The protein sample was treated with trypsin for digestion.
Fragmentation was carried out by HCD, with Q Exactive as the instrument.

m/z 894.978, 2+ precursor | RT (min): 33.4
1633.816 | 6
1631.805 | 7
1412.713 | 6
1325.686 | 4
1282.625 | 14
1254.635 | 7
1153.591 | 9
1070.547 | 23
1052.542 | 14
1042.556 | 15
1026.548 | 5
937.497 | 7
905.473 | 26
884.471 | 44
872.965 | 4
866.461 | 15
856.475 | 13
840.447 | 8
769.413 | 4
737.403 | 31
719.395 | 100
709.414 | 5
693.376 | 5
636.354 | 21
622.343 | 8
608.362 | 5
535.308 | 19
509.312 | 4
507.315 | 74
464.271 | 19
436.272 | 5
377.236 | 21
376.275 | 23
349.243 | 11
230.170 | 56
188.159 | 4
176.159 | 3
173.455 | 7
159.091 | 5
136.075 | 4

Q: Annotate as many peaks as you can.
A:
376.275	y1 +K[TMT6plex]
507.315	y2 +M
622.343	y3 +D
719.395	y4 +P
905.473	y5 +W
1052.542	y6 +F
1153.591	y7 +T
1254.635	y8 +T
1325.686	y9 +A
1412.713	y10 +S
377.236	b1 +[TMT6plex]-F
464.271	b2 +S
535.308	b3 +A
636.354	b4 +T
737.403	b5 +T
884.471	b6 +F
1070.547	b7 +W
1282.625	b9 +PD
866.461	b6-H2O
349.243	a1
436.272	a2
608.362	a4
856.475	a6
1042.556	a7
159.091	imm. W
230.170	intact tag

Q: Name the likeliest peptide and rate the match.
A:
1. [TMT6plex]-FSATTFWPDMK[TMT6plex]: 90%

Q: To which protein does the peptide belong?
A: Oxalate--CoA ligase (AAE3, Q9SMT7), residues 240 to 250; number of other genes with the same peptide: 2.

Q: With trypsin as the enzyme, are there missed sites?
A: No, none.

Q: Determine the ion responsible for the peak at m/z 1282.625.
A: m/z 1282.625 is labelled b9, which refers to the first 9 residues (FSATTFWPD), charge 1+.